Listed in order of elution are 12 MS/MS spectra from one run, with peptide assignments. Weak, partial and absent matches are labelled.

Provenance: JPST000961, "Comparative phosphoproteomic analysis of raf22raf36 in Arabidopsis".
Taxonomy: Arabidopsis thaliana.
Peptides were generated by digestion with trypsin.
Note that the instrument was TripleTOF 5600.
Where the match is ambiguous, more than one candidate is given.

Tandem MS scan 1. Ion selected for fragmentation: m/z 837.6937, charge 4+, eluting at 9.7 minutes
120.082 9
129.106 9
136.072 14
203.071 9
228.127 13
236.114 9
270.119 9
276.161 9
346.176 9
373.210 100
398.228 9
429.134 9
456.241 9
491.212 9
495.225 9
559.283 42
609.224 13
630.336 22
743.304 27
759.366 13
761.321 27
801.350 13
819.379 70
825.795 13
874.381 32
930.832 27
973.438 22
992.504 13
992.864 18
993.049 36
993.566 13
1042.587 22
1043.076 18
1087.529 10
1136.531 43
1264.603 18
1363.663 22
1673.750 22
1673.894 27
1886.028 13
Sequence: KIPVLVHNGKPVC(+57.02)ESLNVVQYVDEAWPEK (highly likely)
Observed mass: 3346.746 Da; Stretches of unproven order: K1-N17, E28-K29
Fragment assignments:
120.082 9 unknown
129.106 9 unknown
136.072 14 unknown
203.071 9 unknown
228.127 13 unknown
236.114 9 unknown
270.119 9 unknown
276.161 9 y2
346.176 9 unknown
373.210 100 y3
398.228 9 unknown
429.134 9 unknown
456.241 9 unknown
491.212 9 unknown
495.225 9 unknown
559.283 42 y4
609.224 13 unknown
630.336 22 y5
743.304 27 unknown
759.366 13 y6
761.321 27 unknown
801.350 13 unknown
819.379 70 unknown
825.795 13 unknown
874.381 32 y7
930.832 27 unknown
973.438 22 y8
992.504 13 b26+++
992.864 18 unknown
993.049 36 b18++
993.566 13 b18++ iso1
1042.587 22 b19++
1043.076 18 b19++ iso1
1087.529 10 unknown
1136.531 43 y9
1264.603 18 y10
1363.663 22 y11
1673.750 22 unknown
1673.894 27 unknown
1886.028 13 b17

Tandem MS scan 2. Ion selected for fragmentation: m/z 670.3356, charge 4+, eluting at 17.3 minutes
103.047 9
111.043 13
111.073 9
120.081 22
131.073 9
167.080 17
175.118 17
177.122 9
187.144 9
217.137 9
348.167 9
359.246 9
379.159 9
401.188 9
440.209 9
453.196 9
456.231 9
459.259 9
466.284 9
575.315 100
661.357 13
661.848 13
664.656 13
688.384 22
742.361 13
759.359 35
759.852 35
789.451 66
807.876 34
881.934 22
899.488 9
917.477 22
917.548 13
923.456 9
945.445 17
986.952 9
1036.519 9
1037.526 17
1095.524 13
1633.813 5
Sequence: SSFTHSLYIHAGTDPFQTITDAIR (highly likely)
Observed mass: 2677.313 Da; Stretches of unproven order: S1-Y8, H10-D14, T20-D21, A22-I23
Fragment assignments:
103.047 9 unknown
111.043 13 unknown
111.073 9 unknown
120.081 22 imm(F)
131.073 9 unknown
167.080 17 unknown
175.118 17 y1
177.122 9 unknown
187.144 9 unknown
217.137 9 unknown
348.167 9 unknown
359.246 9 y3
379.159 9 unknown
401.188 9 unknown
440.209 9 unknown
453.196 9 b8-H2O++
456.231 9 unknown
459.259 9 y8++
466.284 9 unknown
575.315 100 y5
661.357 13 unknown
661.848 13 unknown
664.656 13 unknown
688.384 22 y6
742.361 13 b7-H2O
759.359 35 b14++
759.852 35 b14++ iso1
789.451 66 y7
807.876 34 b15++
881.934 22 unknown
899.488 9 y8-H2O
917.477 22 y8
917.548 13 unknown
923.456 9 b8
945.445 17 b17++
986.952 9 b18-H2O++
1036.519 9 b9
1037.526 17 unknown
1095.524 13 unknown
1633.813 5 unknown

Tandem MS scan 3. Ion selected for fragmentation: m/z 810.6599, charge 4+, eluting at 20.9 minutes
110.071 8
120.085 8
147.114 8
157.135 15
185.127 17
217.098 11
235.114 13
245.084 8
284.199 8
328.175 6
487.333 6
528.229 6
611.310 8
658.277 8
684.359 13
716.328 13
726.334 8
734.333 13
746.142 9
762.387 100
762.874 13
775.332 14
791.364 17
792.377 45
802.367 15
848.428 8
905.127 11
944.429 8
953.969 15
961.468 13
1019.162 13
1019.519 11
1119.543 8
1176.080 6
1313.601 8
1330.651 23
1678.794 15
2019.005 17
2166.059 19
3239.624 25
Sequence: ALVDENTFAIFIINPHNPNGNTYSEAHLK (highly likely)
Observed mass: 3238.610 Da; Stretches of unproven order: A1-L2, D4-A9, I12-N14, H16-N17, P18-N19, G20-Y23, S24-L28
Fragment assignments:
110.071 8 imm(H)
120.085 8 unknown
147.114 8 y1
157.135 15 a2
185.127 17 b2
217.098 11 unknown
235.114 13 unknown
245.084 8 unknown
284.199 8 b3
328.175 6 unknown
487.333 6 int IFII
528.229 6 unknown
611.310 8 unknown
658.277 8 unknown
684.359 13 y6
716.328 13 unknown
726.334 8 b7-NH3
734.333 13 unknown
746.142 9 unknown
762.387 100 unknown
762.874 13 unknown
775.332 14 unknown
791.364 17 y14++
792.377 45 unknown
802.367 15 unknown
848.428 8 unknown
905.127 11 unknown
944.429 8 b9-NH3
953.969 15 unknown
961.468 13 b9
1019.162 13 y27+++
1019.519 11 unknown
1119.543 8 y10
1176.080 6 unknown
1313.601 8 y12-NH3
1330.651 23 y12
1678.794 15 y15
2019.005 17 y18
2166.059 19 y19
3239.624 25 p

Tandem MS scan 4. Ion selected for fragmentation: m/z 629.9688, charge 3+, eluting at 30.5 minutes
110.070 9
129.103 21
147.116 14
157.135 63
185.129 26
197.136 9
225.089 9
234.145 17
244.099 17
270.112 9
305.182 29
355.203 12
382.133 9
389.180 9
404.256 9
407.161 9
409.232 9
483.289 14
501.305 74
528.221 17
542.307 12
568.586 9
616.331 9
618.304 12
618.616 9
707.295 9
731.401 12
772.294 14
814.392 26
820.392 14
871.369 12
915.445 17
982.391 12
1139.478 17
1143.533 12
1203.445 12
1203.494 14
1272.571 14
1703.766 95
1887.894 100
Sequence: AIGM(+15.99)QVEDHQFDPVASK (almost certain)
Observed mass: 1886.885 Da; Stretches of unproven order: A1-I2, G3-M4, Q5-V6, D8-F11
Fragment assignments:
110.070 9 imm(H)
129.103 21 y1-H2O
147.116 14 y1
157.135 63 a2
185.129 26 b2
197.136 9 unknown
225.089 9 unknown
234.145 17 y2
244.099 17 unknown
270.112 9 unknown
305.182 29 y3
355.203 12 int PVAS
382.133 9 int EDH
389.180 9 b4
404.256 9 y4
407.161 9 unknown
409.232 9 unknown
483.289 14 y5-H2O
501.305 74 y5
528.221 17 int DHQF
542.307 12 unknown
568.586 9 unknown
616.331 9 b6
618.304 12 unknown
618.616 9 unknown
707.295 9 unknown
731.401 12 unknown
772.294 14 unknown
814.392 26 unknown
820.392 14 unknown
871.369 12 b16++
915.445 17 unknown
982.391 12 unknown
1139.478 17 unknown
1143.533 12 y10
1203.445 12 unknown
1203.494 14 unknown
1272.571 14 b11
1703.766 95 y15
1887.894 100 p

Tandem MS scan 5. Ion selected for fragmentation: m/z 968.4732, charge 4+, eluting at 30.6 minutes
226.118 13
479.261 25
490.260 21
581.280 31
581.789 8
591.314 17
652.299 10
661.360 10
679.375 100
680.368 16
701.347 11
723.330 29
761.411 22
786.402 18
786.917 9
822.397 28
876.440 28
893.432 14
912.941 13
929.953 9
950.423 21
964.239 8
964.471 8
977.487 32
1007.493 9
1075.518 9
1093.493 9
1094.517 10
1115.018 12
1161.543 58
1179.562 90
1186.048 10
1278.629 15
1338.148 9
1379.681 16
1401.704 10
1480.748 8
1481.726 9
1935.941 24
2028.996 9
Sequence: MS(+79.97)VGLKVSAFLHPTLALS(+79.97)SRDVSLSSSSSSLYLDR (less likely) or MSVGLKVS(+79.97)AFLHPTLALS(+79.97)SRDVSLSSSSSSLYLDR (less likely)
Observed mass: 3869.864 Da
Fragment assignments under the best match:
226.118 13 unknown
479.261 25 unknown
490.260 21 unknown
581.280 31 unknown
581.789 8 unknown
591.314 17 y16+++
652.299 10 unknown
661.360 10 y5-H2O
679.375 100 y5
680.368 16 y5 iso1
701.347 11 y13++
723.330 29 unknown
761.411 22 unknown
786.402 18 unknown
786.917 9 unknown
822.397 28 b15-H2O++
876.440 28 unknown
893.432 14 unknown
912.941 13 unknown
929.953 9 y17++
950.423 21 unknown
964.239 8 p-NH3++++
964.471 8 y18-H3PO4++
977.487 32 unknown
1007.493 9 unknown
1075.518 9 unknown
1093.493 9 unknown
1094.517 10 unknown
1115.018 12 unknown
1161.543 58 unknown
1179.562 90 unknown
1186.048 10 b21++
1278.629 15 unknown
1338.148 9 unknown
1379.681 16 unknown
1401.704 10 y13
1480.748 8 unknown
1481.726 9 unknown
1935.941 24 p++
2028.996 9 unknown

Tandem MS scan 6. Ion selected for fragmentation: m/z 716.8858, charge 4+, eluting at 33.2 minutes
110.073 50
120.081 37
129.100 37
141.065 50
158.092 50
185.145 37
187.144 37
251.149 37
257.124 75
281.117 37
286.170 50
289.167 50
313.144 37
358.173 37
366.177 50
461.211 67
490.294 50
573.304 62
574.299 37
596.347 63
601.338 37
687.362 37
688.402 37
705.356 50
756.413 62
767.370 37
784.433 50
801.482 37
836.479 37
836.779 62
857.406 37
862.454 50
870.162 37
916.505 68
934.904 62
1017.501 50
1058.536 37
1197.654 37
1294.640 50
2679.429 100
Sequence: NAATLAGSLFTLHSSQVHIDLPTLTEK (highly likely)
Observed mass: 2863.514 Da; Stretches of unproven order: N1-A2, A6-H13, S14-I19, P22-T23, L24-K27
Fragment assignments:
110.073 50 imm(H)
120.081 37 imm(F)
129.100 37 unknown
141.065 50 unknown
158.092 50 a2
185.145 37 unknown
187.144 37 unknown
251.149 37 int LH
257.124 75 b3
281.117 37 unknown
286.170 50 unknown
289.167 50 unknown
313.144 37 unknown
358.173 37 b4
366.177 50 int HID
461.211 67 unknown
490.294 50 y4
573.304 62 unknown
574.299 37 y5-NH3
596.347 63 unknown
601.338 37 unknown
687.362 37 unknown
688.402 37 y6
705.356 50 unknown
756.413 62 unknown
767.370 37 unknown
784.433 50 y14++
801.482 37 y7
836.479 37 y23+++
836.779 62 unknown
857.406 37 unknown
862.454 50 unknown
870.162 37 y24+++
916.505 68 y8
934.904 62 unknown
1017.501 50 unknown
1058.536 37 unknown
1197.654 37 y22++
1294.640 50 unknown
2679.429 100 y25

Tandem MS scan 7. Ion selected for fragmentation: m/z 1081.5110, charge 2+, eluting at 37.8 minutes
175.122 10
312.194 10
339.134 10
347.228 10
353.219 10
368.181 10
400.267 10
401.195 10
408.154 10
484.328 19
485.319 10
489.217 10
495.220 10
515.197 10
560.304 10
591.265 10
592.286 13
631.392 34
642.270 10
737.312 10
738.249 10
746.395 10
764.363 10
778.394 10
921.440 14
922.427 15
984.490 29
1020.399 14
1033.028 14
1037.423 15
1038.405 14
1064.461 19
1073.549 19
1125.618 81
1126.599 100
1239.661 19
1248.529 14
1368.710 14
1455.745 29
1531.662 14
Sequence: ASSGPDLS(+79.97)EIPNPADFPVIR (more likely than not)
Observed mass: 2161.007 Da
Fragment assignments:
175.122 10 y1
312.194 10 unknown
339.134 10 unknown
347.228 10 unknown
353.219 10 unknown
368.181 10 unknown
400.267 10 unknown
401.195 10 unknown
408.154 10 unknown
484.328 19 y4
485.319 10 unknown
489.217 10 unknown
495.220 10 int PNPAD
515.197 10 b6
560.304 10 unknown
591.265 10 unknown
592.286 13 unknown
631.392 34 y5
642.270 10 unknown
737.312 10 unknown
738.249 10 unknown
746.395 10 y6
764.363 10 unknown
778.394 10 unknown
921.440 14 y16-H2O++
922.427 15 unknown
984.490 29 unknown
1020.399 14 unknown
1033.028 14 unknown
1037.423 15 b10
1038.405 14 unknown
1064.461 19 unknown
1073.549 19 unknown
1125.618 81 y10
1126.599 100 unknown
1239.661 19 unknown
1248.529 14 b12
1368.710 14 unknown
1455.745 29 unknown
1531.662 14 b15

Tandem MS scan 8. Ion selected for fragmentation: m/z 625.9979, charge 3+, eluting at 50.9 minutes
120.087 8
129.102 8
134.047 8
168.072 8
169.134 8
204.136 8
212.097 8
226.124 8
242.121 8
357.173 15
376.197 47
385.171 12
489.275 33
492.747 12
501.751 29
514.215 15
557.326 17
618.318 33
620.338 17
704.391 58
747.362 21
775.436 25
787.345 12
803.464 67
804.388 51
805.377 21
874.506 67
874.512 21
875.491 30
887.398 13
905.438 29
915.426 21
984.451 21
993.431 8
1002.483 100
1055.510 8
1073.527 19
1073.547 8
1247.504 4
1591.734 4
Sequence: KTEVVFVAPTGEEISNR (almost certain)
Observed mass: 1874.972 Da; Stretches of unproven order: K1-V5, S15-R17
Fragment assignments:
120.087 8 unknown
129.102 8 unknown
134.047 8 unknown
168.072 8 unknown
169.134 8 unknown
204.136 8 unknown
212.097 8 unknown
226.124 8 unknown
242.121 8 unknown
357.173 15 unknown
376.197 47 y3
385.171 12 int PTGE
489.275 33 y4
492.747 12 y9-H2O++
501.751 29 y9++
514.215 15 int PTGEE
557.326 17 b5
618.318 33 y5
620.338 17 p-NH3+++
704.391 58 b6
747.362 21 y6
775.436 25 unknown
787.345 12 y7-NH3
803.464 67 b7
804.388 51 y7
805.377 21 unknown
874.506 67 b8
874.512 21 unknown
875.491 30 unknown
887.398 13 y8-H2O
905.438 29 y8
915.426 21 unknown
984.451 21 y9-H2O
993.431 8 unknown
1002.483 100 y9
1055.510 8 y10-H2O
1073.527 19 y10
1073.547 8 unknown
1247.504 4 unknown
1591.734 4 unknown

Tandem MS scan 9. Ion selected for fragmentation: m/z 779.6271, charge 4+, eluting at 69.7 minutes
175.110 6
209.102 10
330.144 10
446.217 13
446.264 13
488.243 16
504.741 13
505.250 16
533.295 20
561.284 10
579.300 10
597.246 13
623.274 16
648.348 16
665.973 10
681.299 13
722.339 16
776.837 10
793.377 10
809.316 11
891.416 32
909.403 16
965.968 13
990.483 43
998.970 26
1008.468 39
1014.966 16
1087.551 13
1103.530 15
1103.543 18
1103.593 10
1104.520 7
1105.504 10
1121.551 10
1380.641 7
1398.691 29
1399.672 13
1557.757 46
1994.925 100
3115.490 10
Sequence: DELQHVAQSIPNM(+15.99)THPDVPVGGEDSSAIR (highly likely)
Observed mass: 3114.479 Da; Stretches of unproven order: D1-H5, Q8-S9, P11-H15, P16-V18, G21-E23, S26-R29
Fragment assignments:
175.110 6 unknown
209.102 10 unknown
330.144 10 unknown
446.217 13 y9++
446.264 13 y4
488.243 16 unknown
504.741 13 b9++
505.250 16 b9++ iso1
533.295 20 y5
561.284 10 b10++
579.300 10 unknown
597.246 13 int PNM(+15.99)TH
623.274 16 b5
648.348 16 y6
665.973 10 unknown
681.299 13 unknown
722.339 16 b6
776.837 10 unknown
793.377 10 b7
809.316 11 unknown
891.416 32 y9
909.403 16 unknown
965.968 13 unknown
990.483 43 y10
998.970 26 unknown
1008.468 39 b9
1014.966 16 b18++
1087.551 13 y11
1103.530 15 unknown
1103.543 18 b10-H2O
1103.593 10 unknown
1104.520 7 b10-NH3
1105.504 10 unknown
1121.551 10 b10
1380.641 7 y14-H2O
1398.691 29 y14
1399.672 13 y14 iso1
1557.757 46 unknown
1994.925 100 y19
3115.490 10 p

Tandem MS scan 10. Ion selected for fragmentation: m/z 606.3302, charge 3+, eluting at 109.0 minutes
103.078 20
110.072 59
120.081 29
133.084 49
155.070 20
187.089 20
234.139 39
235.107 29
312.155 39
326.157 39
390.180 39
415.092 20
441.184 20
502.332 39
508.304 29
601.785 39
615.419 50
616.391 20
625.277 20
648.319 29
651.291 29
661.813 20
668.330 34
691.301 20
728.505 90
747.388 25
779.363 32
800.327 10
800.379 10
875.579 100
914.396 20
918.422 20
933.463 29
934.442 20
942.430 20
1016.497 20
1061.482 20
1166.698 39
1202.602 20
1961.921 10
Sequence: HRENNQYFLILTLR (highly likely)
Observed mass: 1815.969 Da; Stretches of unproven order: H1-N5, L11-R14
Fragment assignments:
103.078 20 unknown
110.072 59 imm(H)
120.081 29 imm(F)
133.084 49 unknown
155.070 20 unknown
187.089 20 unknown
234.139 39 unknown
235.107 29 unknown
312.155 39 unknown
326.157 39 b5++
390.180 39 b6++
415.092 20 unknown
441.184 20 unknown
502.332 39 y4
508.304 29 unknown
601.785 39 b9++
615.419 50 y5
616.391 20 unknown
625.277 20 unknown
648.319 29 unknown
651.291 29 b5
661.813 20 unknown
668.330 34 unknown
691.301 20 unknown
728.505 90 y6
747.388 25 unknown
779.363 32 b6
800.327 10 unknown
800.379 10 unknown
875.579 100 y7
914.396 20 unknown
918.422 20 unknown
933.463 29 unknown
934.442 20 unknown
942.430 20 b7
1016.497 20 unknown
1061.482 20 unknown
1166.698 39 y9
1202.602 20 b9
1961.921 10 unknown

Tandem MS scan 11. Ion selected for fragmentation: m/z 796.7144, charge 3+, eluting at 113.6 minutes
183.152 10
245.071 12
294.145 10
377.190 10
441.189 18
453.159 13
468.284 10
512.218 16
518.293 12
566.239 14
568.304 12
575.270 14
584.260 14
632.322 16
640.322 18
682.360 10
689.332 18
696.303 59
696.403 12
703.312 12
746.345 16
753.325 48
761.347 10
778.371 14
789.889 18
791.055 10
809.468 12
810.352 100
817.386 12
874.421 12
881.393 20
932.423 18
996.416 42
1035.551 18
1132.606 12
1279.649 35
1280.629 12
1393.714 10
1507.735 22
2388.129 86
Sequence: EDPELKPILDEIDAGGPSAM(+15.99)M(+15.99)K (almost certain)
Observed mass: 2387.121 Da; Stretches of unproven order: E1-D2, P3-L5, K6-L9, D10-E11, P17-S18, M21-K22
Fragment assignments:
183.152 10 unknown
245.071 12 b2
294.145 10 y2
377.190 10 y3-CH4SO
441.189 18 y3
453.159 13 b4-H2O
468.284 10 int PELK
512.218 16 y4
518.293 12 b9++
566.239 14 b5-H2O
568.304 12 int PILDE
575.270 14 unknown
584.260 14 b5
632.322 16 unknown
640.322 18 b11++
682.360 10 unknown
689.332 18 y7-CH4SO
696.303 59 y6
696.403 12 unknown
703.312 12 unknown
746.345 16 y8-CH4SO
753.325 48 y7
761.347 10 unknown
778.371 14 unknown
789.889 18 b14++
791.055 10 p-NH3+++
809.468 12 unknown
810.352 100 y8
817.386 12 y9-CH4SO
874.421 12 unknown
881.393 20 y9
932.423 18 y10-CH4SO
996.416 42 y10
1035.551 18 b9
1132.606 12 b10-H2O
1279.649 35 b11
1280.629 12 unknown
1393.714 10 unknown
1507.735 22 b13
2388.129 86 p

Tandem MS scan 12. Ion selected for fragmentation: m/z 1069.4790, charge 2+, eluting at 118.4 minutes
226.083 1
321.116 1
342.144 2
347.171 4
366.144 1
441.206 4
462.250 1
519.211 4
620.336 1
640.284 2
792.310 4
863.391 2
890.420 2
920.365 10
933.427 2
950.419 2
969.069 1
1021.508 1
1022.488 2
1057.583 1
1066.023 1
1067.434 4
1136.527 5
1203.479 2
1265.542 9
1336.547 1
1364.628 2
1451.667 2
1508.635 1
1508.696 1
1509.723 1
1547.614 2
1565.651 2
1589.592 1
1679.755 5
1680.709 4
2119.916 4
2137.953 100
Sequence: SNASVGNGSVEDANTDASEVSK (almost certain)
Observed mass: 2136.943 Da; Stretches of unproven order: S1-A3, S4-V5, G6-N7, N14-D16, A17-S18, E19-K22
Fragment assignments:
226.083 1 unknown
321.116 1 unknown
342.144 2 b4-H2O
347.171 4 unknown
366.144 1 unknown
441.206 4 b5-H2O
462.250 1 y4
519.211 4 unknown
620.336 1 y6
640.284 2 unknown
792.310 4 unknown
863.391 2 unknown
890.420 2 unknown
920.365 10 unknown
933.427 2 y19++
950.419 2 y9
969.069 1 unknown
1021.508 1 y10
1022.488 2 unknown
1057.583 1 unknown
1066.023 1 unknown
1067.434 4 unknown
1136.527 5 y11
1203.479 2 unknown
1265.542 9 y12
1336.547 1 unknown
1364.628 2 y13
1451.667 2 y14
1508.635 1 unknown
1508.696 1 y15
1509.723 1 y15 iso1
1547.614 2 unknown
1565.651 2 unknown
1589.592 1 unknown
1679.755 5 y17
1680.709 4 unknown
2119.916 4 unknown
2137.953 100 p